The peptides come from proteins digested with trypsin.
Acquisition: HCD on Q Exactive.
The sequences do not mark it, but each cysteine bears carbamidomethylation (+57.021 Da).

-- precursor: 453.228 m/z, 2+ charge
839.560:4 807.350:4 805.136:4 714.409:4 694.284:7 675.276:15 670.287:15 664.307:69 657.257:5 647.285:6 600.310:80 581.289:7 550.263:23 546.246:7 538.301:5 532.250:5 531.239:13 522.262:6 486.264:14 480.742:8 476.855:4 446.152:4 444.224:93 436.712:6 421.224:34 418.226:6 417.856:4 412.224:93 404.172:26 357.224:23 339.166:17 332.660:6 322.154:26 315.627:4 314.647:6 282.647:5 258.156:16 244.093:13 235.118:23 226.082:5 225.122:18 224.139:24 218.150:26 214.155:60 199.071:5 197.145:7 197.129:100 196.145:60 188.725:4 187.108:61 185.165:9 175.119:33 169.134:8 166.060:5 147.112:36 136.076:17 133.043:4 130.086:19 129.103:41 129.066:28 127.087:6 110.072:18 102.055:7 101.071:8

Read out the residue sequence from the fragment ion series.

The neutral mass of the precursor (m/z 453.228, 2+) is 904.441 Da.

y series from the C-terminal end, starting value H2O + H+ (19.018):
y1 175.119: +156.101 = R
y2 322.154: +147.035 = M(+15.99)
y3 421.224: +99.070 = V
y4 550.263: +129.039 = E
y5 664.307: +114.044 = N
The whole peptide (MH+) lies 241.14 above the last y ion, matching a gap consistent with L/I + Q

Together the steps give <241.14>NEVM(ox)R, with each open stretch written as its mass.

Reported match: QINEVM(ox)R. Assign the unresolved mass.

QI weighs 241.143, for the gap of 241.14.
Its calculated mass is 904.444 Da, and the precursor gives 904.441.

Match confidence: high
Peak identities: 444.224 (prec-H2O^2), 600.310 (y(5)-CH4SO), 664.307 (y(5)), 214.155 (a(2)), 421.224 (y(3)), 175.119 (y(1)), 322.154 (y(2)), 224.139 (b(2)-H2O), 357.224 (y(3)-CH4SO), 550.263 (y(4)), 225.122 (b(2)-NH3), 339.166 (b(3)-NH3), 258.156 (y(2)-CH4SO), 486.264 (y(4)-CH4SO), 101.071 (a(1)), 102.055 (immonium E), 647.285 (y(5)-NH3), 332.660 (y(5)^2), 532.250 (y(4)-H2O)